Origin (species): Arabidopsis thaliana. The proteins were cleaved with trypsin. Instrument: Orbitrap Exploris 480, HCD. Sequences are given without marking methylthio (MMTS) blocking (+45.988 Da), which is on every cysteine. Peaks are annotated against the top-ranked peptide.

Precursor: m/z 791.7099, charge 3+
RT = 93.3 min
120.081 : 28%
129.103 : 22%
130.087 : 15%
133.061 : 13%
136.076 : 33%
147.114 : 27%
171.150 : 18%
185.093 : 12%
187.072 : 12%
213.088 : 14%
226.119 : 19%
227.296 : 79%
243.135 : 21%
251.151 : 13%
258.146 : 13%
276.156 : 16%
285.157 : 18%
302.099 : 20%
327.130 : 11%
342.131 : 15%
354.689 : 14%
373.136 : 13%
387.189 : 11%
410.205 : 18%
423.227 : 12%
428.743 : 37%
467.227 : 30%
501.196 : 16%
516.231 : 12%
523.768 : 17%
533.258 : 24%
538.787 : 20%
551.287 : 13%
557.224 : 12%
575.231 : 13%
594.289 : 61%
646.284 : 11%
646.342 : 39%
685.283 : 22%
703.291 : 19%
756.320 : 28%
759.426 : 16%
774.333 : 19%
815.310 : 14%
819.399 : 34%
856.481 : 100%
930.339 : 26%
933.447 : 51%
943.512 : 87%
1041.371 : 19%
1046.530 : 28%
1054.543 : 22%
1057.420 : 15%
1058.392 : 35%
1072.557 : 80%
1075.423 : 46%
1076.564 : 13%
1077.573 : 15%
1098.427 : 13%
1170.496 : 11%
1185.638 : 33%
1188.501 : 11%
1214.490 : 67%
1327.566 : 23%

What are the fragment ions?
129.103: y1-H2O, 130.087: y1-NH3, 147.114: y1, 185.093: int(SP), 187.072: int(GE), 213.088: b2-H2O, 243.135: int(LE), 258.146: y2-H2O, 276.156: y2, 302.099: int(GED), 342.131: b3-H2O, 373.136: int(AGED), 387.189: y3-H2O, 428.743: y7++, 516.231: y4-NH3, 533.258: y4, 557.224: b5-H2O, 575.231: b5, 646.342: y5, 685.283: b6-H2O, 703.291: b6, 756.320: b7-H2O, 759.426: y6, 774.333: b7, 856.481: y7, 943.512: y8, 1054.543: y9-H2O, 1057.420: b10-H2O, 1058.392: b10-NH3, 1072.557: y9, 1075.423: b10, 1170.496: b11-H2O, 1185.638: y10, 1188.501: b11

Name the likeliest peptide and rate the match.
ETESQQAGEDLLESPLLQEEK, probability 90%